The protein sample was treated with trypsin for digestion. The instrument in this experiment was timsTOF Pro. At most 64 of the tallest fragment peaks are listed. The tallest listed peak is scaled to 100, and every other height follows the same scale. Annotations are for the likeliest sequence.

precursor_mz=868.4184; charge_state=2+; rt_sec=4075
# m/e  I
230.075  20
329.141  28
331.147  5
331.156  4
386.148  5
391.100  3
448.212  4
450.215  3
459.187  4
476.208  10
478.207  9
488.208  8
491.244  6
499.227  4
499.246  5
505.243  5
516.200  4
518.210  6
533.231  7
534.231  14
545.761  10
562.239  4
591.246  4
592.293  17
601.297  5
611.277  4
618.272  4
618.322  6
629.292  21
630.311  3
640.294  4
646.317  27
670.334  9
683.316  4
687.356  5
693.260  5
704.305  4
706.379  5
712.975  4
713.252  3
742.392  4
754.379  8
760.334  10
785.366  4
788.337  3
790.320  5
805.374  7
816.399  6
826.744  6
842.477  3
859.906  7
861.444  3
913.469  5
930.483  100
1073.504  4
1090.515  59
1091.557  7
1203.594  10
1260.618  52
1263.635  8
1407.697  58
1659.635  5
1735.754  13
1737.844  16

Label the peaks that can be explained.
y4 491.24
y5 592.29
y8 930.48
y9 1090.52
y9++ 545.76
y10 1203.59
y11 1260.62
y12 1407.70
b2 230.08
b3 329.14
b4 476.21
b5 533.23
b6 646.32
y6-H2O 687.36
y7-NH3 816.40
y8-NH3 913.47
b4-NH3 459.19
b5-NH3 516.20
b6-NH3 629.29
b7-H2O 788.34
a6 618.32
p-NH3++ 859.91
int. C(cam)PQ 386.15
int. FGLC(cam) 478.21
int. LC(cam)PQ 499.23
int. PQLTTE 670.33

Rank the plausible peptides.
DNVFGLC(cam)PQLTTENK - 99%